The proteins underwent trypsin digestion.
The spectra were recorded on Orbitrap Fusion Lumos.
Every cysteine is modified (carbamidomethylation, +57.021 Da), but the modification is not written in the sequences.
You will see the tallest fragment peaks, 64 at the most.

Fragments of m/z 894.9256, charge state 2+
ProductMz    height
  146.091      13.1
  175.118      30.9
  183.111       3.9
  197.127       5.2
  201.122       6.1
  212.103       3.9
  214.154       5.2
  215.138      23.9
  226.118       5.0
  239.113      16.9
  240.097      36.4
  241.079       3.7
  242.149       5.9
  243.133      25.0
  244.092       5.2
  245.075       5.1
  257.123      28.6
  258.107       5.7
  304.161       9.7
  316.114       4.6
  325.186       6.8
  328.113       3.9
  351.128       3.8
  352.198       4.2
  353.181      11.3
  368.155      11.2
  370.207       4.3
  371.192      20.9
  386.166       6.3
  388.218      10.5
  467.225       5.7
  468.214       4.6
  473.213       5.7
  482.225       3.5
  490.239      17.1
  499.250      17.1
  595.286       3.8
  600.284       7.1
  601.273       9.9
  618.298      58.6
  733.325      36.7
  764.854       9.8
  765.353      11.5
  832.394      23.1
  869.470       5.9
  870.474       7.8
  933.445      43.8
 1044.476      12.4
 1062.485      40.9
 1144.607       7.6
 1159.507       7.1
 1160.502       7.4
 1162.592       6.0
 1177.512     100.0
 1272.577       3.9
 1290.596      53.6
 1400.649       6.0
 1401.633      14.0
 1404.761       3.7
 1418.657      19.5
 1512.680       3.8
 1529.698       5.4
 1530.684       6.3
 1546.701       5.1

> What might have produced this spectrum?
LEQQIDETVDQWER - 0.99

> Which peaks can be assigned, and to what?
y9: 1177.512
y4: 618.298
y10: 1290.596
y7: 933.445
y8: 1062.485
y5: 733.325
internal-EQ-H2O: 240.097
y1: 175.118
internal-QQ: 257.123
b2: 243.133
a2: 215.138
y6: 832.394
b3: 371.192
y11: 1418.657
y3: 490.239
b4: 499.250
y11-NH3: 1401.633
y8-H2O: 1044.476
y12-NH3^2: 765.353
b3-H2O: 353.181
internal-EQQ-H2O: 368.155
y4-NH3: 601.273
y12-H2O^2: 764.854
y2: 304.161
y9-H2O+i: 1160.502
y9-H2O: 1159.507
y4-H2O: 600.284
internal-EQQ: 386.166
internal-TV: 201.122
y11-H2O: 1400.649
internal-QI: 242.149
internal-EQ: 258.107
y3-NH3: 473.213
y7^2: 467.225
y12-NH3: 1529.698
internal-DQ: 244.092
internal-QI-CO: 214.154
y12: 1546.701
internal-DE: 245.075
internal-QQI: 370.207
internal-TV-H2O: 183.111
y10-H2O: 1272.577
b4-NH3: 482.225

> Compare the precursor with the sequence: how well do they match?
m/z calculated: 894.9236. Resulting error: +2.3 ppm.

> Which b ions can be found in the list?
b2, b3 and b4.

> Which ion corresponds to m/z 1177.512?
m/z 1177.512 is identified as y9, representing the last 9 residues (DETVDQWER), charge 1+.